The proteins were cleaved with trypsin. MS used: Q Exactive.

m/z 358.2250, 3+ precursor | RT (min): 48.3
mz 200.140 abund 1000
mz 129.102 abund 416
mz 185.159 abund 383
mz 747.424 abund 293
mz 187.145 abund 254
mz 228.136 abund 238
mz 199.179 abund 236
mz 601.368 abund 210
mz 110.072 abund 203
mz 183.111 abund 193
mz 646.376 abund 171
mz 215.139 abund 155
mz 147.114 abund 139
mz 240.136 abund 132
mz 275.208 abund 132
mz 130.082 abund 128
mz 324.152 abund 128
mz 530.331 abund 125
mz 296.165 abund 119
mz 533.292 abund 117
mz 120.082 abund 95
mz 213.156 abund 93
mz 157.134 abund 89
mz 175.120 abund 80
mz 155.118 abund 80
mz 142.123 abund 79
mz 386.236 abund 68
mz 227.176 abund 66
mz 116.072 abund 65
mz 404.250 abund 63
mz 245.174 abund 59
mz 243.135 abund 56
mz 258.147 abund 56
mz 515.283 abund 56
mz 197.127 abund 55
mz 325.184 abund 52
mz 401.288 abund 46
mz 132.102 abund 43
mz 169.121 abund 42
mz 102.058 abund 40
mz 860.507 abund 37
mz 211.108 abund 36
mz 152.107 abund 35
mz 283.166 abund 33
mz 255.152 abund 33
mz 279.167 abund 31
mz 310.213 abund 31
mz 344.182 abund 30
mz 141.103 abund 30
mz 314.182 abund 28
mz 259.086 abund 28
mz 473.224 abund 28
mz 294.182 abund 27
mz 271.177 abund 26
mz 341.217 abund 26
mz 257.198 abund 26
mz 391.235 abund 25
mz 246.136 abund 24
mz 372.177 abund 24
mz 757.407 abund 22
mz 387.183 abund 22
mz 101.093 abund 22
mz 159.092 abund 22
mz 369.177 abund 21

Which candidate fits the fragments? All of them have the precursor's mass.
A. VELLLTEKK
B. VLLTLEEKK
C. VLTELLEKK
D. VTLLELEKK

B, namely VLLTLEEKK.

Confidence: 99%
Fragment matches: y1-H2O+ 129.102, y6+ 747.424, y5+ 646.376, y1+ 147.114, y2+ 275.208, y4+ 533.292, y3-H2O+ 386.236, y3+ 404.250, y4-H2O++ 258.147, y4-H2O+ 515.283, y7+ 860.507, y2-H2O+ 257.198